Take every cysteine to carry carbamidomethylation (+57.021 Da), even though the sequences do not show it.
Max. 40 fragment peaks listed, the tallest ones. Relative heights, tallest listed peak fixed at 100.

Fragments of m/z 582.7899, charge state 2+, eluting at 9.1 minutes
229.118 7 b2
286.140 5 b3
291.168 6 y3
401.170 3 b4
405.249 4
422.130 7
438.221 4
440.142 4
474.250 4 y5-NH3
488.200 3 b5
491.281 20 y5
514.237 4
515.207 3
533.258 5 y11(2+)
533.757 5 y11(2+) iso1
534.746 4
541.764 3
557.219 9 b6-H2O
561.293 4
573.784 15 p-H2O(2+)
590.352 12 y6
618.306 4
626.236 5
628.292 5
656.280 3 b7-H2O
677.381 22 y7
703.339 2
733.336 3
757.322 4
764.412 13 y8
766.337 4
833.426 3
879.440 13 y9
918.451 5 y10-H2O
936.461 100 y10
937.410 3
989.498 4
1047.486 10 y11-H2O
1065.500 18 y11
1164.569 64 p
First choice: VEGN[Deamidated]SSVSISGK [0.99]
PTMs: deamidation on N4
Formula: C47H81N13O21
Monoisotopic mass: 1163.5670 Da
Mass error: -1.5 ppm
Share of listed intensity explained: 83%
Cleavages seen: 8 of 11
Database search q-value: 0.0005
Measured neutral mass: 1163.565 Da

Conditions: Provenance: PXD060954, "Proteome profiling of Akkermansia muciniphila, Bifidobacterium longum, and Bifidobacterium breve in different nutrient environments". Sample species: Akkermansia muciniphila ATCC BAA-835. Sample conditions: strain: ATCC BAA-835; treatment: monoculture; medium: BHI base medium; material: cell pellet; time: 24 h. Protein digestion was performed with trypsin. Mass spectrometer used: timsTOF Pro.